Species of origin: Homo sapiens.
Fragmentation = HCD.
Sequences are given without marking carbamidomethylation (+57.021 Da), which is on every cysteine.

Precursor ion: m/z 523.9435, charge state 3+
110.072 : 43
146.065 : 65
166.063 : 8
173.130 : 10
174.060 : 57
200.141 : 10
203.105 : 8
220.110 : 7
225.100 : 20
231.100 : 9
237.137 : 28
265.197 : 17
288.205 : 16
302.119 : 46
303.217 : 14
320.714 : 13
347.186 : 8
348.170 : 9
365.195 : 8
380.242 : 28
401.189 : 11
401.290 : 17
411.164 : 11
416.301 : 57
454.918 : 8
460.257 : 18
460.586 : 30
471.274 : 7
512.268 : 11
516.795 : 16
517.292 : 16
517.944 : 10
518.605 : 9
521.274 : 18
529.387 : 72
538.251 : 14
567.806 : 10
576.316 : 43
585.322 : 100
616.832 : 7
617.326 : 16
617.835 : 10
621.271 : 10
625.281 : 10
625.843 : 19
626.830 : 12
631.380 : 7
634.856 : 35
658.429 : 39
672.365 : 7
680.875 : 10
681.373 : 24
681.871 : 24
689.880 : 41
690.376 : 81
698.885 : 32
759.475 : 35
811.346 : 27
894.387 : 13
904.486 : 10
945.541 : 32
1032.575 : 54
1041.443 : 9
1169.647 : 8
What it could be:
- (ac)-MQVHSGETEILRK: 0.99
PTMs: acetylation on the N-terminus | Molecular formula: C66H112N20O22S | Error: +6.7 ppm | Explained intensity: 78% | Bonds covered: 10 of 12 | Measured neutral mass: 1568.809 Da | Order taken from the database: G6-E7, R12-K13
Annotation:
* 585.322 = y10++
* 690.376 = y12-NH3++
* 529.387 = y4
* 146.065 = a1
* 416.301 = y3
* 174.060 = b1
* 1032.575 = y9
* 302.119 = b2
* 576.316 = y10-H2O++
* 110.072 = imm(H)
* 689.880 = y12-H2O++
* 658.429 = y5
* 634.856 = y11++
* 759.475 = y6
* 698.885 = y12++
* 945.541 = y8
* 237.137 = internal VH
* 380.242 = y6++
* 811.346 = b7
* 225.100 = internal HS
* 625.843 = y11-H2O++
* 265.197 = y4++
* 517.292 = y9++ 13C
* 516.795 = y9++
* 303.217 = y2
* 538.251 = b4
* 320.714 = y5-H2O++
* 894.387 = b8-H2O
* 401.189 = b3
* 411.164 = internal HSGE
* 625.281 = b5
* 517.944 = precursor-H2O+++
* 200.141 = y3-NH3++
* 1041.443 = b9
* 231.100 = internal ET
* 365.195 = internal QVH
* 203.105 = internal ET-CO
* 1169.647 = y10